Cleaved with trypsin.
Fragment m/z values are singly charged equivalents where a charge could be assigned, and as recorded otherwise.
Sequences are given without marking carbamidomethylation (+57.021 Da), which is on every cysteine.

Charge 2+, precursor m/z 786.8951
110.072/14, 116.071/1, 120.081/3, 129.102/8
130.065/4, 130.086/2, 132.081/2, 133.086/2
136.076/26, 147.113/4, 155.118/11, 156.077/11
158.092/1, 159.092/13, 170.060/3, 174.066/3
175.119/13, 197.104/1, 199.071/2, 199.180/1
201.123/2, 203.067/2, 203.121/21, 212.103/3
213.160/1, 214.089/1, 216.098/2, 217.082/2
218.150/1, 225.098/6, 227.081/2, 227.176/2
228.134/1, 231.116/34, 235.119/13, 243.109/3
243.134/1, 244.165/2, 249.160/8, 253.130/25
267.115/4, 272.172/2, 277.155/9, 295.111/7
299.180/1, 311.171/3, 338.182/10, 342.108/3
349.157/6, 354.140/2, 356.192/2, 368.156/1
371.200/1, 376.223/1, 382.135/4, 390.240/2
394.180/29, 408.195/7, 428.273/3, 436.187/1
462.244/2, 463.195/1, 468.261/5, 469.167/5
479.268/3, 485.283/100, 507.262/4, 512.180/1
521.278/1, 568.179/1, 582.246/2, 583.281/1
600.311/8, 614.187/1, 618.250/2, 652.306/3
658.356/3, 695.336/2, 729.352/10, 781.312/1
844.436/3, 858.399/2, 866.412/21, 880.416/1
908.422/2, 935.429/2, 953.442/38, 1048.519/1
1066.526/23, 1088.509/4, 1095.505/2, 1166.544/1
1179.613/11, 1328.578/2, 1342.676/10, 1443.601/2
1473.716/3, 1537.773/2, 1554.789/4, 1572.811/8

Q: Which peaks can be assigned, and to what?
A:
| m/z | ion |
|---|---|
| 110.07 | immonium H |
| 136.08 | immonium Y |
| 158.09 | y1-NH3 |
| 175.12 | y1 |
| 197.10 | int SH-CO |
| 199.18 | int LL-CO |
| 201.12 | int LS |
| 203.12 | a2 |
| 212.10 | int PN |
| 225.10 | int SH |
| 227.18 | int LL |
| 231.12 | b2 |
| 249.16 | int YL-CO |
| 267.12 | int MY-CO |
| 277.16 | int YL |
| 295.11 | int MY |
| 311.17 | int PNV |
| 338.18 | int LSH |
| 354.14 | int SHE |
| 371.20 | y3-NH3 |
| 382.14 | int HED |
| 390.24 | int YLL |
| 394.18 | b3 |
| 408.20 | int MYL |
| 468.26 | y4-NH3 |
| 469.17 | int SHED |
| 479.27 | a4 |
| 485.28 | y4 |
| 507.26 | b4 |
| 521.28 | int MYLL |
| 583.28 | y5-NH3 |
| 600.31 | y5 |
| 729.35 | y6 |
| 844.44 | b7 |
| 866.41 | y7 |
| 935.43 | y8-H2O |
| 953.44 | y8 |
| 1048.52 | y9-H2O |
| 1066.53 | y9 |
| 1088.51 | b9 |
| 1179.61 | y10 |
| 1342.68 | y11 |
| 1473.72 | y12 |

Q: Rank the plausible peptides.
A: VMYLLSHEDPNVR
Match probability: 0.99

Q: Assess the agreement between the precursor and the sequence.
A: The calculated m/z is 786.8956, so the error is -0.6 ppm.

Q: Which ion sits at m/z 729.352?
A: Peak at m/z 729.352, assigned y6: the last 6 residues (EDPNVR), charge 1+.

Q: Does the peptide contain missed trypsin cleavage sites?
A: No missed cleavages.